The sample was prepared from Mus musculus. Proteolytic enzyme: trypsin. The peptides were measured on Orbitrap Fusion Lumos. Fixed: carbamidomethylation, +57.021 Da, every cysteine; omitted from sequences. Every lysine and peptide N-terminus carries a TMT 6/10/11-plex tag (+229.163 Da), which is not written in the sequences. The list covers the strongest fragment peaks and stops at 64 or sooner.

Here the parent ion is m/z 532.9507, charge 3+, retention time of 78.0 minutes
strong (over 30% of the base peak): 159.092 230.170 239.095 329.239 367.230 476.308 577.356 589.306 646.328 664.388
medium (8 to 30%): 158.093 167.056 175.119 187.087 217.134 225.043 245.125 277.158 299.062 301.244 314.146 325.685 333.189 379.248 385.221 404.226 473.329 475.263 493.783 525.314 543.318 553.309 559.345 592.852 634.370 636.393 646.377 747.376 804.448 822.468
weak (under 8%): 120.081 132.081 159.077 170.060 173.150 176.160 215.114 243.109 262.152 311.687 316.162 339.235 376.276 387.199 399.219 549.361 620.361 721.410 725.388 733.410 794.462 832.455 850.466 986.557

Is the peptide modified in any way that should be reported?
Negative.

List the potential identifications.
#1 VFTSWTGGGAAASR (0.99)

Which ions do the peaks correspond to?
120.081: imm F | 158.093: y(1)-NH3 | 159.077: internal TG | 159.092: imm W | 175.119: y(1) | 230.170: tag ion | 243.109: internal GGGA | 245.125: y(2)-NH3 | 262.152: y(2) | 301.244: a(1) | 316.162: y(3)-NH3 | 329.239: b(1) | 333.189: y(3) | 387.199: y(4)-NH3 | 404.226: y(4) | 475.263: y(5) | 476.308: b(2) | 549.361: a(3) | 559.345: b(3)-H2O | 577.356: b(3) | 589.306: y(7) | 636.393: a(4) | 646.328: y(8) | 646.377: b(4)-H2O | 664.388: b(4) | 747.376: y(9) | 822.468: a(5) | 832.455: b(5)-H2O | 850.466: b(5)

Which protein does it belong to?
Protease 1 (P15636, Achromobacter lyticus), residues 435 to 448.